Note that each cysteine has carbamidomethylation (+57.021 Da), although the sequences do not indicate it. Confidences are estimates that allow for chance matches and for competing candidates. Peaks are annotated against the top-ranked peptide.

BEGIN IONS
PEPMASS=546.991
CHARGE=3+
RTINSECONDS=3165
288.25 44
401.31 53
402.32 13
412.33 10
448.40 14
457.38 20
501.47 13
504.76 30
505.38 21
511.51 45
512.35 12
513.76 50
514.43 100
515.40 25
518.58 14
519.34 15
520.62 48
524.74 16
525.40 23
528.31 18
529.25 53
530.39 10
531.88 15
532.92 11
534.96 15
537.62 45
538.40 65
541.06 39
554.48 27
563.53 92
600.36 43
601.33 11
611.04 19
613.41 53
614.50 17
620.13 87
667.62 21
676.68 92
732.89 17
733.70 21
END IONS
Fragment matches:
- 288.25: y2 +LR
- 401.31: y3 +L
- 514.43: y4 +L
- 613.41: y5 +V
- 520.62: y9^2
- 600.36: b5
- 457.38: b8^2 +PTD
- 513.76: b9^2 +I
- 563.53: b10^2 +V
- 620.13: b11^2 +L
- 676.68: b12^2 +L
- 732.89: b13^2 +L
- 448.40: b8-H2O^2
- 554.48: b10-H2O^2
- 611.04: b11-H2O^2
- 541.06: parent-H2O^3
- 402.32: y3 iso1
- 515.40: y4 iso1
- 601.33: b5 iso1
- 614.50: y5 iso1
Sequence: NRDTLPTDIVLLLR
Match confidence: 0.99
Mods: none
Theoretical neutral mass: 1637.9465 Da
Intensity explained: 64%
Bonds covered: 7 of 13
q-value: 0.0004
Measured neutral mass: 1637.951 Da

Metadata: Conditions of this sample: run type: standard; material: synthetic tryptic peptide pool. The instrument was Orbitrap Fusion ETD, and the fragmentation method was CID. The fragment scans are low resolution (about ±0.5 m/z). These are synthetic peptides, not a digest.